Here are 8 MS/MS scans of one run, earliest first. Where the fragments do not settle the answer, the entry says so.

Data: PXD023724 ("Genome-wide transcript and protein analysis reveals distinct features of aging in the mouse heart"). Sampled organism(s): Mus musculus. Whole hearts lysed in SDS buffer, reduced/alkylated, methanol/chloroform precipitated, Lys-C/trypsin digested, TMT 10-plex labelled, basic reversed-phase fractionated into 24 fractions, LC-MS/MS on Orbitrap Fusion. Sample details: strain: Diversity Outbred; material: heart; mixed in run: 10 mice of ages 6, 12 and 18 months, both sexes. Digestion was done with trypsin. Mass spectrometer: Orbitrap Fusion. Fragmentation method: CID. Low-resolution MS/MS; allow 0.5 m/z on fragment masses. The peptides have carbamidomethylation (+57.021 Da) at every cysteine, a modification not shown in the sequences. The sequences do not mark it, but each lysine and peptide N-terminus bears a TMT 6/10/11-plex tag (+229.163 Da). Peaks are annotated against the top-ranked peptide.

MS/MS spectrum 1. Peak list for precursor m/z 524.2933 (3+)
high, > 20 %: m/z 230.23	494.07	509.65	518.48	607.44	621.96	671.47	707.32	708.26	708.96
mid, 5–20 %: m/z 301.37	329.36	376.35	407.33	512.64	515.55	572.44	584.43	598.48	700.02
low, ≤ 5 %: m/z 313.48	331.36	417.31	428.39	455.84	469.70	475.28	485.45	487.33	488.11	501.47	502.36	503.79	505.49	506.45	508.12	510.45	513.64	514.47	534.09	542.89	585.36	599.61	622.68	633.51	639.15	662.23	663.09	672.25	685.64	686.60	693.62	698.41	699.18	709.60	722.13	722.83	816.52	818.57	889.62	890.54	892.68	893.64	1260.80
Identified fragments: nothing assigned
Shortlist: no reliable match
Observed mass: 1569.858 Da

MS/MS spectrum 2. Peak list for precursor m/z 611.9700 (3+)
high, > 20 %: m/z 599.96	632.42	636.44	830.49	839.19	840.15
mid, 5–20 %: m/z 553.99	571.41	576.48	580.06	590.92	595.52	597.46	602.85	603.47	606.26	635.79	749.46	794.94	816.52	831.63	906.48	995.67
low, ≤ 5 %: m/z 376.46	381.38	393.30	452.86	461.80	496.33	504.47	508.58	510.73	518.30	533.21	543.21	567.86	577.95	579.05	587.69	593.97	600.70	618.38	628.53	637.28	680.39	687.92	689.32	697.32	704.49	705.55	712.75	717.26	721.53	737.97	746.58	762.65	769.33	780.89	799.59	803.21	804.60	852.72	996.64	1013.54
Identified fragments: b1 at 393.30, y5 at 571.41, y10-H2O²⁺ at 590.92, y10²⁺ at 599.96, precursor-H2O³⁺ at 606.26, b8²⁺ at 632.42, b3 at 636.44, b3 isotope at 637.28, b4 at 749.46, b11²⁺ at 794.94, b12²⁺ at 830.49, b6 at 1013.54
Shortlist:
* YQDLYTVEPNNAR with a sodium ion in place of a proton (+21.982 Da); the site is not settled - 0.90
Observed mass: 1832.888 Da

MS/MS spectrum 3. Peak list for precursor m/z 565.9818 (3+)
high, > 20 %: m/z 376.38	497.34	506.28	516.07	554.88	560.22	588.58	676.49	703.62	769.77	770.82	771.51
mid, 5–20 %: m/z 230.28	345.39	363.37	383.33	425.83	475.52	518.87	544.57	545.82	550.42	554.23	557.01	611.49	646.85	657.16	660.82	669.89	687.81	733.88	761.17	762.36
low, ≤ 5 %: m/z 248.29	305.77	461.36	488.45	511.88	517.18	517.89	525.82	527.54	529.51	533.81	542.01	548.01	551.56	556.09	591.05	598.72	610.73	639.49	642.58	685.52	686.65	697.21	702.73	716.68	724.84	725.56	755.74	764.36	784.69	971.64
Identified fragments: nothing assigned
Shortlist: no peptide assigned
Observed mass: 1694.924 Da

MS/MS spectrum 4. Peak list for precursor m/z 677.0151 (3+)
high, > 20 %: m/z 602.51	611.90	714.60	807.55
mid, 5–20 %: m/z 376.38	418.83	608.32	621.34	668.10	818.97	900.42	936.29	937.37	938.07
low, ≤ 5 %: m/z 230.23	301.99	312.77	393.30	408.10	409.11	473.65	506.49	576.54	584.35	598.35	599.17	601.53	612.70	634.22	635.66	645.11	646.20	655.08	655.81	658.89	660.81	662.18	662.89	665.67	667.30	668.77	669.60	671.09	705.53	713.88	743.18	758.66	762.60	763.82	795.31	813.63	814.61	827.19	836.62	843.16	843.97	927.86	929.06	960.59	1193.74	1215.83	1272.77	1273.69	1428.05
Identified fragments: y1 at 376.38, b1 at 393.30, y5²⁺ at 418.83, b2 at 506.49, y3 at 602.51, y9²⁺ at 611.90, b9²⁺ at 646.20, b10-H2O²⁺ at 705.53, b10²⁺ at 714.60, b4 at 807.55, y5 at 836.62, b8 at 1193.74
Shortlist:
* YLWDASVEPDPEK with a sodium ion in place of a proton (+21.982 Da); the site is not settled - 0.90
Observed mass: 2028.023 Da

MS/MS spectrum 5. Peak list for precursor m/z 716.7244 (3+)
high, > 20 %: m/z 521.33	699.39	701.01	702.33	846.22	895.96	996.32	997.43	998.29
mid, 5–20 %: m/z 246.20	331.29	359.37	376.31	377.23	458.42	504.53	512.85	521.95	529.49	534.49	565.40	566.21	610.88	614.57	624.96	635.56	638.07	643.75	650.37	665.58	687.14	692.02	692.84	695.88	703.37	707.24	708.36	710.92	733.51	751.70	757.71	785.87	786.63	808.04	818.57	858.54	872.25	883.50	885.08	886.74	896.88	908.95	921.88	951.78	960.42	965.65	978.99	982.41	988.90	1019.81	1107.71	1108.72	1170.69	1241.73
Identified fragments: a1 at 331.29, b1 or y1-NH3 at 359.37, y1 at 376.31, b2 at 458.42, y3 at 534.49, b8²⁺ at 565.40, y10²⁺ at 614.57, y4 at 635.56, b10²⁺ at 665.58, b11-H2O²⁺ at 692.02, b11²⁺ at 701.01, precursor-H2O³⁺ at 710.92, b12²⁺ at 757.71, b13²⁺ at 808.04, y14²⁺ at 846.22, y15-H2O²⁺ or b15²⁺ at 886.74, y15²⁺ at 895.96, y8 at 1019.81
Shortlist:
* EVFSTQADLSAITGTK + a sodium ion in place of a proton (+21.982 Da) (site open) - 0.90
Observed mass: 2147.151 Da

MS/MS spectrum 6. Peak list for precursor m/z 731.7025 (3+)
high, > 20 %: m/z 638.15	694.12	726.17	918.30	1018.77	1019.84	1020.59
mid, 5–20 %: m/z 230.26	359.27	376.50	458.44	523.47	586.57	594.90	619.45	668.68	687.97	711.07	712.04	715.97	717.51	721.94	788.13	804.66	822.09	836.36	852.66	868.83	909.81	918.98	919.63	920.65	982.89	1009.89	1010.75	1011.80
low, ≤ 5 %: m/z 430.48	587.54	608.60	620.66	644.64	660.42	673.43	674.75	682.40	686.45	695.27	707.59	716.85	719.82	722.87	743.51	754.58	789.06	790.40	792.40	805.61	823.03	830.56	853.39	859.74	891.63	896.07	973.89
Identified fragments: nothing assigned
Shortlist: not identified
Observed mass: 2192.086 Da

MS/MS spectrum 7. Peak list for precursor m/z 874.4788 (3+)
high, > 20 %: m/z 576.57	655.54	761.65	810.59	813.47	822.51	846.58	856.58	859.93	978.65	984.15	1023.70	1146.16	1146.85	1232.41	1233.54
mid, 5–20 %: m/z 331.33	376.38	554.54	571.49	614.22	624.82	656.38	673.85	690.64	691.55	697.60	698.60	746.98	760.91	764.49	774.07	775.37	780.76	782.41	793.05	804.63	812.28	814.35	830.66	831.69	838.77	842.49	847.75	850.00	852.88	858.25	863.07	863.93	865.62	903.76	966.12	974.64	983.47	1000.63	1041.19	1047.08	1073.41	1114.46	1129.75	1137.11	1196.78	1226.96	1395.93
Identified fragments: nothing assigned
Shortlist: unidentified
Observed mass: 2620.415 Da

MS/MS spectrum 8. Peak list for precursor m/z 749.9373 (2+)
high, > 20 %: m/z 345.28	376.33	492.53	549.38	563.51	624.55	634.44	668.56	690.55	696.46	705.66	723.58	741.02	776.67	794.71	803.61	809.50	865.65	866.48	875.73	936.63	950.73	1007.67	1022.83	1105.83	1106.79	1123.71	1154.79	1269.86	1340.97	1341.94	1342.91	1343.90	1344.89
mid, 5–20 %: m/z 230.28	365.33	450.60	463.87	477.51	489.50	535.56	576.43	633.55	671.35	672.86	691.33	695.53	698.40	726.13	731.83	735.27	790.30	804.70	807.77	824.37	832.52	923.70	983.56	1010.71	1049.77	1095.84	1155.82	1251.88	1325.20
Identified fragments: b1 at 345.28, y1 at 376.33, y2 at 489.50, b3 at 549.38, y3 at 576.43, y4 at 633.55, y5 at 690.55, b4 at 696.46, precursor-H2O²⁺ at 741.02, y6 at 803.61, y6 isotope at 804.70, b5 at 809.50, b7 at 923.70, y7 at 950.73, y8 at 1007.67, b8 at 1010.71, b9 at 1123.71, y9 at 1154.79, y9 isotope at 1155.82
Shortlist:
* N(deam)FGFIGGSLK - 0.99
Mods: deamidation on N1; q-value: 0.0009; Observed mass: 1497.860 Da